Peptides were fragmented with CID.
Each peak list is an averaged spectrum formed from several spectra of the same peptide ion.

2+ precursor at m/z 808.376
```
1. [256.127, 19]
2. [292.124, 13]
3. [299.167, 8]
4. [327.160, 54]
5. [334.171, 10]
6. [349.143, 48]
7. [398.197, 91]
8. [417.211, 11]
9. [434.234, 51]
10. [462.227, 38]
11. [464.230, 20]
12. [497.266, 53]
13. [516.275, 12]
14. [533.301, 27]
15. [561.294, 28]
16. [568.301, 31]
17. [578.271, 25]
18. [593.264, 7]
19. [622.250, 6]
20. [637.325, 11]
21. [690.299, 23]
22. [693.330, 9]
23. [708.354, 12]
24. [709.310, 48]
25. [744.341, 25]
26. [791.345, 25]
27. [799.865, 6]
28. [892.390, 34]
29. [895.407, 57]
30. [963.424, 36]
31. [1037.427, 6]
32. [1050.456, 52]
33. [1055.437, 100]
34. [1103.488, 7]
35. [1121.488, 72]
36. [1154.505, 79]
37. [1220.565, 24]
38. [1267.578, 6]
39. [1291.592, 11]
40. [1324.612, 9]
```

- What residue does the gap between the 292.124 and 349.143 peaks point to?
  A difference of 57.019 is observed; it matches glycine (G), residue mass 57.021.

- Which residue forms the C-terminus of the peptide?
  Lysine [K].

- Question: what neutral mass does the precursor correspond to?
  A neutral mass of 1614.737 Da follows from (m/z − 1.00728) × 2.

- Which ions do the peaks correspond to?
  y4+ = 464.230 | y5+ +N = 578.271 | y6+ +M = 709.310 | y8+ +SV = 895.407 | y9+ +C[Carbamidomethyl] = 1055.437 | y10+ +V = 1154.505 | y11+ +I = 1267.578 | y12+ +G = 1324.612 | y13++ +Y = 744.341 | b3+ +GAY = 292.124 | b4+ +G = 349.143 | b5+ +I = 462.227 | b6+ +V = 561.294 | y7-NH3+ = 791.345 | y9-H2O+ = 1037.427 | a5+ = 434.234 | a6+ = 533.301 | parent-NH3++ = 799.865 | int. YGI = 334.171

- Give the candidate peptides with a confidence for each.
  GAYGIVC[Carbamidomethyl]SVMNSETK, 99%

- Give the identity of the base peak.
  At m/z 1055.437: y9+, corresponding to the last 9 residues (CSVMNSETK), charge 1+.

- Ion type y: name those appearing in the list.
  y4, y5, y6, y8, y9, y10, y11, y12 and y13.

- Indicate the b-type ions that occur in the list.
  b3, b4, b5 and b6.